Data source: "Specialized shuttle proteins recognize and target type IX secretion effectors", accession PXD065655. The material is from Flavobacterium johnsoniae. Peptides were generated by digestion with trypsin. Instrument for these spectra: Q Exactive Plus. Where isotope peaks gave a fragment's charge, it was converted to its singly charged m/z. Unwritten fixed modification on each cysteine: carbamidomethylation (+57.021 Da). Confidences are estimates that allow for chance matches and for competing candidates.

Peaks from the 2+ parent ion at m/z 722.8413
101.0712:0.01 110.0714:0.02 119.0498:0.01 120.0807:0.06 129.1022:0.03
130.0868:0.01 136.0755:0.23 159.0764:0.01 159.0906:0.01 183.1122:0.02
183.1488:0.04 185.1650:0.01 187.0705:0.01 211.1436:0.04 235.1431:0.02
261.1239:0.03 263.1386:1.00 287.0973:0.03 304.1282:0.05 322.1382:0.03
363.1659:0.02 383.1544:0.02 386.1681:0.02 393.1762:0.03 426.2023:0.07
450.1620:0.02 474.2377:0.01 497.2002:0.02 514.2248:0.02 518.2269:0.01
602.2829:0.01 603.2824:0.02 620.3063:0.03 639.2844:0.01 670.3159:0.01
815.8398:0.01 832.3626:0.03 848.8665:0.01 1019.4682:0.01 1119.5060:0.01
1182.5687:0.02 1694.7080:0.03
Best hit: GTYAQVGNDIYPF
How sure: 0.99
Could also be: n/a
Molecular formula: C67H93N15O21
Calculated monoisotopic mass: 1443.6670 Da
Mass error: +0.7 ppm
Share of listed intensity explained: 78%
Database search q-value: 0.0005
Protein: TonB-linked outer membrane protein, SusC/RagA family (SAMN05444388_10228, A0A1M5IBV6)
Protein positions: 639-651
Taxon: Flavobacterium johnsoniae
Observed mass: 1443.668 Da
Specificity: one end was not made by the enzyme
Residues whose order the peaks leave open: G1-T2, Q5-V6, G7-I10, P12-F13
Identified fragments: {"263.14": "y(2)", "136.08": "Y immonium", "426.20": "y(3)", "120.08": "F immonium", "304.13": "b(3)-H2O", "287.10": "int(GND)", "393.18": "b(4)", "322.14": "b(3)", "261.12": "int(YP)", "620.31": "b(6)", "363.17": "int(YAQ)", "603.28": "b(6)-NH3", "386.17": "int(VGND)", "159.08": "b(2)", "101.07": "Q immonium", "1019.47": "b(10)"}